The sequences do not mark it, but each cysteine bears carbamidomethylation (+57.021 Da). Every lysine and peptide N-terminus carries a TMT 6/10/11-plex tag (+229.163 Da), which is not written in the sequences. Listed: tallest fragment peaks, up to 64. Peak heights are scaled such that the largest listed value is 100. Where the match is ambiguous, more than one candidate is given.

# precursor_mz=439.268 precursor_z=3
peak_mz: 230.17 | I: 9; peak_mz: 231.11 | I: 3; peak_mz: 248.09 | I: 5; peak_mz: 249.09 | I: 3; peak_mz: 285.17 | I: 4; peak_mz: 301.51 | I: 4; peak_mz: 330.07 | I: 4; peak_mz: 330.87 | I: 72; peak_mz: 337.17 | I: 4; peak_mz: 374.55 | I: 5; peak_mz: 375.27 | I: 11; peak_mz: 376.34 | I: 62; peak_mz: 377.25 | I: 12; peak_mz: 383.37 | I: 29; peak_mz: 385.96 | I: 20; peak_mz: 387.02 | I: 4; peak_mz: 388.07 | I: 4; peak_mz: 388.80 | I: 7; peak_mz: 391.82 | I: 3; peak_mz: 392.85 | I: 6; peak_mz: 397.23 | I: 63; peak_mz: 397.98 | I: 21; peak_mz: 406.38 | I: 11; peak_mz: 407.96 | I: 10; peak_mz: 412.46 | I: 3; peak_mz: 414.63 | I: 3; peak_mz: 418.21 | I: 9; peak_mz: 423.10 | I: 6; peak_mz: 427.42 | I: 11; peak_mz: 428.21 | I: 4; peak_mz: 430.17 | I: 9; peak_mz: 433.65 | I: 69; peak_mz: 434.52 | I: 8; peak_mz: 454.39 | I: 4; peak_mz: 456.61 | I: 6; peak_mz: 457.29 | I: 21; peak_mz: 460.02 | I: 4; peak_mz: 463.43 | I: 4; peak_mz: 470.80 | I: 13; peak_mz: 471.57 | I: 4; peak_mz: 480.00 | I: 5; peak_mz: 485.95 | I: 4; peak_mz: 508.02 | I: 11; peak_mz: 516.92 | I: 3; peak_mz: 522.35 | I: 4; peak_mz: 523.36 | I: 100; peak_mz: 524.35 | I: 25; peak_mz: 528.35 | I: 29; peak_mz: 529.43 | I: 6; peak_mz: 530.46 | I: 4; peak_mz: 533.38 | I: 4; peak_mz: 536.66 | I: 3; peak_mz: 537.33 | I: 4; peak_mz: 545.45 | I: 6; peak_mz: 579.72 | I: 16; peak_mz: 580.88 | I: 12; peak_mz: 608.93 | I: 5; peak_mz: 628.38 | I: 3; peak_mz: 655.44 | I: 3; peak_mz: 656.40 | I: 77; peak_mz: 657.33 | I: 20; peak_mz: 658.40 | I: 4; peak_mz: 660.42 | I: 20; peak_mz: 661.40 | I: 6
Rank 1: NLAQHFK - secure, 98%
Mods: only the fixed ones; Chemical formula: C55[13C]8H100N14[15N]2O14; Theoretical neutral mass: 1314.7814 Da; Bond coverage: 5 of 6; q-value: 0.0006; Protein match: Breast cancer anti-estrogen resistance protein 3 (BCAR3, O75815); Measured neutral mass: 1314.782 Da; Order taken from the database: N1-L2
Interpreted peaks: 330.87 is y3(2+) | 376.34 is y1 | 377.25 is y1 isotope | 397.23 is b5(2+) | 430.17 is y5(2+) | 433.65 is precursor-H2O(3+) | 457.29 is b2 | 470.80 is b6(2+) | 523.36 is y2 | 524.35 is y2 isotope | 528.35 is b3 | 529.43 is b3 isotope | 656.40 is b4 | 657.33 is b4 isotope | 660.42 is y3 | 661.40 is y3 isotope

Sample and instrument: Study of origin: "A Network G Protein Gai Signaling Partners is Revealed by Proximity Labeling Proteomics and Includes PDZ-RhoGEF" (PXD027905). Source species: Homo sapiens. Reduction with DTT, chloroacetamide alkylation, trypsin digestion, C18 desalting, TMT10plex labeling, pooled, high-pH reversed-phase fractionation into 8 fractions; nano-LC C18 50 cm, Orbitrap Fusion, multinotch SPS-MS3 quantitation. The proteins had been digested by trypsin. Instrument: Orbitrap Fusion (fragmentation by CID). MS2 resolution: low (0.5 m/z tolerance).